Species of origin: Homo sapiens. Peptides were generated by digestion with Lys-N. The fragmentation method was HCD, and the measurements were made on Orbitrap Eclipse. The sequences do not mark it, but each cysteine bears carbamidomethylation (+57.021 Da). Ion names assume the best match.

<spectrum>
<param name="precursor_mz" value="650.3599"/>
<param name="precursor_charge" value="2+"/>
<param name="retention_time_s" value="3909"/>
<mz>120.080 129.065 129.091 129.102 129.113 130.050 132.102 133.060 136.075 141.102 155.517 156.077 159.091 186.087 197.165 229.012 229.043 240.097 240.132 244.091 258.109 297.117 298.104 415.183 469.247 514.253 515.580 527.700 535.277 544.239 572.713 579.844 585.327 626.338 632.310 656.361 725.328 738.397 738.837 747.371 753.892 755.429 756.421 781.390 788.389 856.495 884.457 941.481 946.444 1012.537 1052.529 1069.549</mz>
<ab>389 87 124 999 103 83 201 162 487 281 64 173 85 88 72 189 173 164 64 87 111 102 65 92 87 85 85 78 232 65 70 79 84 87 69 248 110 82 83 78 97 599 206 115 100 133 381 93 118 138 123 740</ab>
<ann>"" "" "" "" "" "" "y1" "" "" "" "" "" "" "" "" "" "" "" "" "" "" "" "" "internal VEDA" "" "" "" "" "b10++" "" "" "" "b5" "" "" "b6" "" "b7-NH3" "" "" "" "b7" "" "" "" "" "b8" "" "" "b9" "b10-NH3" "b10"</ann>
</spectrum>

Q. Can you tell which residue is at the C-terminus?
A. The residue is leucine or isoleucine (L/I).

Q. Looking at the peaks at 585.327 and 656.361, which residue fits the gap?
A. The difference is 71.034, which corresponds to alanine (A), residue mass 71.037.

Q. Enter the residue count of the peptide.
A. The peptide has 12 residues.

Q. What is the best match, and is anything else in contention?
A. KIVEDAVEQGVL, very strong

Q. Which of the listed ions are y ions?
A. y1.

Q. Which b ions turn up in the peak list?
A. b5, b6, b7, b8, b9 and b10.

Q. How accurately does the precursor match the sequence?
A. Theoretical m/z 650.3614; mass error -2.3 ppm.